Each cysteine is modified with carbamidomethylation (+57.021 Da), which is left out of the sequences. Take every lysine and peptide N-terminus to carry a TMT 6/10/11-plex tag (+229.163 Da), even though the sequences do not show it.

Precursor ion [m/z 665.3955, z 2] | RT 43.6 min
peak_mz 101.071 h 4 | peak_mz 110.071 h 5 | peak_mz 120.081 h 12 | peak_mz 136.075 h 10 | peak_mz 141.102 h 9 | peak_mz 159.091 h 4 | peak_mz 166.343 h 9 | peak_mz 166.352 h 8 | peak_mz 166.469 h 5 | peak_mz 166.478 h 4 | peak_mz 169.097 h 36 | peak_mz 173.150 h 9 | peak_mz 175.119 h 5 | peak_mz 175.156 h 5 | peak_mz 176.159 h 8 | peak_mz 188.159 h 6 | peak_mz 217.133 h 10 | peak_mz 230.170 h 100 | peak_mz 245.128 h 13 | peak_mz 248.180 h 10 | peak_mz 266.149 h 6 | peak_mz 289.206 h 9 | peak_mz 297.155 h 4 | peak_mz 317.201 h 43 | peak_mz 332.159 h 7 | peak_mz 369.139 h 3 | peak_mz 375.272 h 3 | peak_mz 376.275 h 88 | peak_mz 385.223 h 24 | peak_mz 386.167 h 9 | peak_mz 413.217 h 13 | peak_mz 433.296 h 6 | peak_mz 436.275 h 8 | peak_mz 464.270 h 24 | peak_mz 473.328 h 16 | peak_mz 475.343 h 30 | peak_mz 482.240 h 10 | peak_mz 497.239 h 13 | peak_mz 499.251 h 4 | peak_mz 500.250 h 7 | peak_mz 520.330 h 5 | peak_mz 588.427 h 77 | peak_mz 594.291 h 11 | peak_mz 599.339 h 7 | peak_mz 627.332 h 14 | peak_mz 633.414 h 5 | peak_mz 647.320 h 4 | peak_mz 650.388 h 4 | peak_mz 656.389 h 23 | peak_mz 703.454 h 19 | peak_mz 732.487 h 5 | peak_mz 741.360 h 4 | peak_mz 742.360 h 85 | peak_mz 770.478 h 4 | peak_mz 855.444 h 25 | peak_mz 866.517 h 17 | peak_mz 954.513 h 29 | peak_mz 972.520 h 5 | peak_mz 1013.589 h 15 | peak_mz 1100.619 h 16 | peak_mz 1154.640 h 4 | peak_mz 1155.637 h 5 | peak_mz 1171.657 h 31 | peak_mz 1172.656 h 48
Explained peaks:
376.275  y(1)
475.343  y(2)
588.427  y(3)
703.454  y(4)
866.517  y(5)
1013.589  y(6)
317.201  b(1)
464.270  b(2)
627.332  b(3)
742.360  b(4)
855.444  b(5)
954.513  b(6)
289.206  a(1)
436.275  a(2)
599.339  a(3)
656.389  prec-H2O++
120.081  Imm-F
136.075  Imm-Y
230.170  cleaved tag
Putative peptide: SFYDLVK
How sure: 99%
Next best: -
Mods: only the fixed ones
Theoretical neutral mass: 1328.7746 Da
Mass error: +1.4 ppm
Explained intensity: 60%
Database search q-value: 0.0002
From protein: Beta sliding clamp (DQK91_03980, A0A6P1ZNG6)
Location: 73-79
Species: Oceanidesulfovibrio marinus
Measured neutral mass: 1328.776 Da
Stretches of unproven order: none

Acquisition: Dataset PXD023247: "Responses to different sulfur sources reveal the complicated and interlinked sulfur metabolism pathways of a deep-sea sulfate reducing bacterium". The specimen is from Oceanidesulfovibrio marinus. Conditions of this sample: run type: fraction series; strain: CS1; material: cells. Enzymatic digestion was performed using trypsin. Acquisition details: instrument Q Exactive Plus, fragmentation HCD.